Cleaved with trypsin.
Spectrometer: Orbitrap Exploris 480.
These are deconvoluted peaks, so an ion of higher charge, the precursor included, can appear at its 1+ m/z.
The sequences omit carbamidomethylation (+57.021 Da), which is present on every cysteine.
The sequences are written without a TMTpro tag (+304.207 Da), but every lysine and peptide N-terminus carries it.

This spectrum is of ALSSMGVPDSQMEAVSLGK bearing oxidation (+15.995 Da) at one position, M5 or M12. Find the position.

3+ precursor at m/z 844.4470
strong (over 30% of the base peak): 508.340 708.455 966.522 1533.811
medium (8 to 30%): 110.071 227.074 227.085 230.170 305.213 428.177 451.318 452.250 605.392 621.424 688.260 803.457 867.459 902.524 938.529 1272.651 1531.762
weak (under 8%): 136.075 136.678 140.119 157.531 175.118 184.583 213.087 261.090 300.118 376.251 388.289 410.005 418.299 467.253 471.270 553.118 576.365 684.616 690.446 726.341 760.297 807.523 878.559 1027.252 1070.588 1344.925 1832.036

Modification at M5 explains b6 at 867.459 and b7 at 966.522; modification at M12 does not. The peptide is ALSSM[Oxidation]GVPDSQMEAVSLGK; the site is M5.

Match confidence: 0.99
Explained peaks:
* 451.318 = y1
* 508.340 = y2
* 621.424 = y3
* 708.455 = y4
* 807.523 = y5
* 878.559 = y6
* 376.251 = b1
* 576.365 = b3
* 867.459 = b6
* 966.522 = b7
* 690.446 = y4-H2O
* 803.457 = b6-CH4SO
* 902.524 = b7-CH4SO
* 938.529 = a7
* 213.087 = PD internal
* 261.090 = ME internal
* 300.118 = PDS internal
* 428.177 = PDSQ internal
* 688.260 = PDSQME internal
* 305.213 = tag ion